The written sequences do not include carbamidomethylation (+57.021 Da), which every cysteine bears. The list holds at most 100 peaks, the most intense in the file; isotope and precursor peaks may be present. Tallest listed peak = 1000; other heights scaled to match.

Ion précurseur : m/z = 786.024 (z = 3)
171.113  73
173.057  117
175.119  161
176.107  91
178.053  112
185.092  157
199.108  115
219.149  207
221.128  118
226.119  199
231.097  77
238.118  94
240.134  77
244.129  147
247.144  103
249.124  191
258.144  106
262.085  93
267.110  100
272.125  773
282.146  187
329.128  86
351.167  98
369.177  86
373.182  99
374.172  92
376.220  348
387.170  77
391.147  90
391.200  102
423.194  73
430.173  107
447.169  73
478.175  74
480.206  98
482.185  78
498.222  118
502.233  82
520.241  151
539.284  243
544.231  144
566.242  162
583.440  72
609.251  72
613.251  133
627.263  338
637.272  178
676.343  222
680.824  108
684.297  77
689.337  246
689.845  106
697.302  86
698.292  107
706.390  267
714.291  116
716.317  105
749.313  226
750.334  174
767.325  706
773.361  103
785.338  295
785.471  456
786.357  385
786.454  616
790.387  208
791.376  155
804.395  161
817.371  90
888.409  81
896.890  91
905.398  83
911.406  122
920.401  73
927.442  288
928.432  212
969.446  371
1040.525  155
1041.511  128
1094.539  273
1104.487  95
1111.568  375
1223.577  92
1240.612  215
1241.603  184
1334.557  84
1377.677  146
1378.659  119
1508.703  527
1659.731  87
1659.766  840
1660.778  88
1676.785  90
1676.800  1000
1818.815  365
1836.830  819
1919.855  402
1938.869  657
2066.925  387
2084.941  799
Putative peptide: GDVFTCS[-18.0106]VMHEALHNHYTQK (90%)
Modifications: dehydration on S7
Matched intensity: 54%
Bond coverage: 16 of 19
Measured neutral mass: 2355.050 Da
Residues the ladder does not order: G1-D2, T18-K20
Explained peaks:
1676.800 → y14
1659.766 → y14-NH3
1836.830 → y15
2084.941 → y17
272.125 → b3
1508.703 → y12
1919.855 → y16-H2O
2066.925 → y17-H2O
1111.568 → y9
969.446 → y16^2
1818.815 → y15-H2O
376.220 → y3
927.442 → y7
1094.539 → y9-NH3
689.337 → y11^2
539.284 → y4
676.343 → y5
1240.612 → y10
790.387 → y6
219.149 → VF-CO internal
249.124 → FT internal
804.395 → y13^2
1040.525 → y8
520.241 → b5
244.129 → a3
1377.677 → y11
221.128 → FT-CO internal
173.057 → b2
680.824 → y11-NH3^2
430.173 → TCS[-18.0106]V internal
689.845 → y11^2 isotope
258.144 → y2-NH3
247.144 → VF internal
773.361 → y6-NH3
267.110 → HE internal
262.085 → TC internal
1223.577 → y10-NH3
1660.778 → y14-NH3 isotope
329.128 → CS[-18.0106]V internal
502.233 → b5-H2O
478.175 → FTCS[-18.0106] internal

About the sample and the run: Species listed for the study: Homo sapiens and Mus musculus. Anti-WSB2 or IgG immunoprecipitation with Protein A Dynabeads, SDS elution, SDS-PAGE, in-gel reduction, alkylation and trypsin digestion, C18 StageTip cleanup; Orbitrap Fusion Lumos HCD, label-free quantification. Proteolysis was carried out with trypsin. Measurements were performed with Orbitrap Fusion Lumos as the instrument. Multiply charged fragments may be listed at their singly charged m/z, since the data were charge-deconvoluted.